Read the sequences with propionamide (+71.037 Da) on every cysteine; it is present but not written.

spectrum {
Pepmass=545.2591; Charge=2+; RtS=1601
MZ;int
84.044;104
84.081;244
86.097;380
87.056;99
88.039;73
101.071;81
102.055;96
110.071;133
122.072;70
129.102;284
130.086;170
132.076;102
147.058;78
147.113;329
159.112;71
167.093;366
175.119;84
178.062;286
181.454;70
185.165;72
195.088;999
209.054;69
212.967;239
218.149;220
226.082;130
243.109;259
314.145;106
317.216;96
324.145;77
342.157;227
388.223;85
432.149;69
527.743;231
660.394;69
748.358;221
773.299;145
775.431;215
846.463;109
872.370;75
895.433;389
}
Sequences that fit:
- GHFCQEVAK 0.99
Modified residues: only the fixed ones
Cleavages seen: 5 of 8
Measured neutral mass: 1088.504 Da
Marked peaks: 195.088 is b2 | 895.433 is y7 | 167.093 is a2 | 147.113 is y1 | 129.102 is y1-H2O | 84.081 is imm. K-NH3 | 342.157 is b3 | 748.358 is y6 | 218.149 is y2 | 130.086 is y1-NH3 | 773.299 is b6 | 110.071 is imm. H | 84.044 is imm. E-H2O | 102.055 is imm. E | 317.216 is y3 | 101.071 is imm. Q | 324.145 is b3-H2O | 872.370 is b7

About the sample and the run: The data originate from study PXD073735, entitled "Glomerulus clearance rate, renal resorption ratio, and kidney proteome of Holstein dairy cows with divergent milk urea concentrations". The origin of the sample is Bos taurus. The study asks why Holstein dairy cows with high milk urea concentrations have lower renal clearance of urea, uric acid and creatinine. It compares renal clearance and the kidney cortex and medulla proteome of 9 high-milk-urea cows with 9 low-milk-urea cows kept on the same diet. Experimental condition: strain: German Holstein; material: kidney cortex and medulla; medium: total mixed ration, 15% crude protein. The protein sample was treated with trypsin for digestion. Tandem mass spectra were obtained on Q Exactive HF.